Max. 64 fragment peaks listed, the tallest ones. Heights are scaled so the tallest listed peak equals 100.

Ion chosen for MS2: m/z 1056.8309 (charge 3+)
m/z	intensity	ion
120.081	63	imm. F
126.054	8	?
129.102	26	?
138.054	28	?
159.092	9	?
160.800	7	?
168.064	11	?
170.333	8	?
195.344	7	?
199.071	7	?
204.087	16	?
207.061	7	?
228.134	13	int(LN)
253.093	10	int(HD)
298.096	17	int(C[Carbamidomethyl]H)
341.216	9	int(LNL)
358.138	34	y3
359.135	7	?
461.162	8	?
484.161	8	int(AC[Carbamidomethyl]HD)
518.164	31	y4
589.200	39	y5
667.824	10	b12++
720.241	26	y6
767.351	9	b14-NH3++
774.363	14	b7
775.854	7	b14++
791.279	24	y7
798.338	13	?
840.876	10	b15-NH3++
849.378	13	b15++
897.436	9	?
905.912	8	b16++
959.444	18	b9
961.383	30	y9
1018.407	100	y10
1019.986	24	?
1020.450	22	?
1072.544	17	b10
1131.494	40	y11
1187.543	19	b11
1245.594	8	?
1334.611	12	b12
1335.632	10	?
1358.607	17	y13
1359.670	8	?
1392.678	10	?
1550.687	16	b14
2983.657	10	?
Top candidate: KLDTNSDGQLDFSEFLNLIGGLAMAC[Carbamidomethyl]HDS (confidence 99%)
Modifications: carbamidomethylation on C26 | Formula: C135H210N36O48S2 | Theoretical neutral mass: 3167.4540 Da | Share of listed intensity explained: 70% | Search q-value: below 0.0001 | Protein: Protein S100-A11 (S100A11, P31949) | Specificity: one end was not made by the enzyme | Order taken from the database: K1-D7, G8-Q9, S13-E14, N17-L18, G21-L22, H27-S29

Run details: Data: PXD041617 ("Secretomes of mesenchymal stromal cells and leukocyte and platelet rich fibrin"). The specimen is from Homo sapiens. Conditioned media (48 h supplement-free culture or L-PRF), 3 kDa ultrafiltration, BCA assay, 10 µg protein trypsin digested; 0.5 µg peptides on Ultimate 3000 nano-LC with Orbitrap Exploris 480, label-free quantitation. The sample was digested using trypsin. The spectra were recorded with HCD fragmentation.